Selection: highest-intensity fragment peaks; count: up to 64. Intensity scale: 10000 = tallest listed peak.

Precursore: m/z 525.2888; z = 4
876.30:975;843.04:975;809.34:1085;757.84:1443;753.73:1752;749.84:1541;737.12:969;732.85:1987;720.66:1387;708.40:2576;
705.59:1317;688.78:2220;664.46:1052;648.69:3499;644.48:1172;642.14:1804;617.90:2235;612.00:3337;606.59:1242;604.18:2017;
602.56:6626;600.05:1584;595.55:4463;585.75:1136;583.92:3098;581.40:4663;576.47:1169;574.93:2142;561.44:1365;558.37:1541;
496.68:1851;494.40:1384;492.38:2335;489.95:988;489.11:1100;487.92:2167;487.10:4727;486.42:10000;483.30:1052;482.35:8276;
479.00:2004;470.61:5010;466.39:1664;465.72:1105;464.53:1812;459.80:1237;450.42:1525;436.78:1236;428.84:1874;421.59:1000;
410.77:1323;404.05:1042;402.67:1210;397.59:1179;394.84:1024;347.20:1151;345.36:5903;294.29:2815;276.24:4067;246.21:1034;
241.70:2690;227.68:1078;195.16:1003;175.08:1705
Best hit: GVHGGILNKTM[Oxidation]HELIHGLR [99%]
Precursor mass error: -0.2 ppm; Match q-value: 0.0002; Protein's organism: Sus scrofa; Precursor neutral mass: 2097.126 Da; Stretches of unproven order: G1-H3, G4-K9, M11-L14, G17-R19
Fragment matches:
276.24 → b3-18
294.29 → b3
345.36 → y3
482.35 → y4
483.30 → y4 isotope
561.44 → y9^2
595.55 → y5
602.56 → y16^3
612.00 → y10^2
809.34 → b15^2

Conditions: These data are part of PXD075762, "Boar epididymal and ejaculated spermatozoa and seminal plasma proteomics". Sample species: Sus scrofa domesticus. SDS protein extraction, SDS-PAGE (4-20%) cut into 20 bands, in-gel digestion, C18 zip-tip cleanup; nanoLC (PepMap C18 50 cm, 90 min gradient) on LTQ Orbitrap Velos, positive DDA top-20 CID. Experimental condition: strain: Pietrain; material: epididymal spermatozoa; health: mature fertile; fraction: gel band 18; extract: SDS extraction, SDS-PAGE in-gel tryptic digest. The peptides come from proteins digested with trypsin. Which instrument and fragmentation? LTQ Orbitrap Velos and CID. Low-resolution MS/MS; allow 0.5 m/z on fragment masses.